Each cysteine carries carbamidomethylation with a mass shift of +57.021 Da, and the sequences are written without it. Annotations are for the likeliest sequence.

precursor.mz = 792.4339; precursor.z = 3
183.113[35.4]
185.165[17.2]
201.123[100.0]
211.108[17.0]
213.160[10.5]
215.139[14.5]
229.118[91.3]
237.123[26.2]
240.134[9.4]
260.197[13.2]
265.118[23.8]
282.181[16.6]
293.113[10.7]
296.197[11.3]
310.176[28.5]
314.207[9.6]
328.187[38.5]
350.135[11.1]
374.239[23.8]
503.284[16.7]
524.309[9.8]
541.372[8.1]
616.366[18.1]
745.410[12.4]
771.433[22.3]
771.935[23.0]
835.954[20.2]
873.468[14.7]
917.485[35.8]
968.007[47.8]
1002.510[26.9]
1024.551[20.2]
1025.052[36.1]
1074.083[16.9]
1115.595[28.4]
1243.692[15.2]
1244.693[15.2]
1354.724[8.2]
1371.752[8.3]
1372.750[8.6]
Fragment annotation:
* 260.197 = y2
* 374.239 = y3
* 503.284 = y4
* 616.366 = y5
* 745.410 = y6
* 873.468 = y7
* 1002.510 = y8
* 1115.595 = y9
* 1243.692 = y10
* 1371.752 = y11
* 771.433 = y13^2+
* 835.954 = y14^2+
* 917.485 = y15^2+
* 968.007 = y16^2+
* 1024.551 = y17^2+
* 1074.083 = y18^2+
* 229.118 = b2
* 328.187 = b3
* 1354.724 = y11-NH3
* 211.108 = b2-H2O
* 310.176 = b3-H2O
* 524.309 = b5-H2O
* 201.123 = a2
* 185.165 = VL-CO internal
* 213.160 = VL internal
* 215.139 = LT internal
* 237.123 = TY-CO internal
* 265.118 = TY internal
* 293.113 = YE internal
* 296.197 = VLT-H2O internal
* 314.207 = VLT internal
* 350.135 = YEG internal
* 771.935 = y13^2+ 13C
* 1025.052 = y17^2+ 13C
* 1244.693 = y10 13C
* 1372.750 = y11 13C
Likeliest peptide: EVVLTYEGLQKLEQELENLK, probability 90%
Mods: none | Formula: C106H175N25O36 | Intensity explained: 92% | Bonds covered: 16 of 19 | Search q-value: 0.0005 | Observed mass: 2374.280 Da

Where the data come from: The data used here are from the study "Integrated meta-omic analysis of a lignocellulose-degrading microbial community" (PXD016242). Recorded for this sample: organism: SEM1b microbial consortium (Ruminiclostridium thermocellum, Coprothermobacter proteolyticus, Methanothermobacter thermautotrophicus and others); material: cells from culture; medium: spruce cellulose medium; time: 13 h. Enzyme: trypsin. Acquisition details: instrument Q Exactive, fragmentation HCD.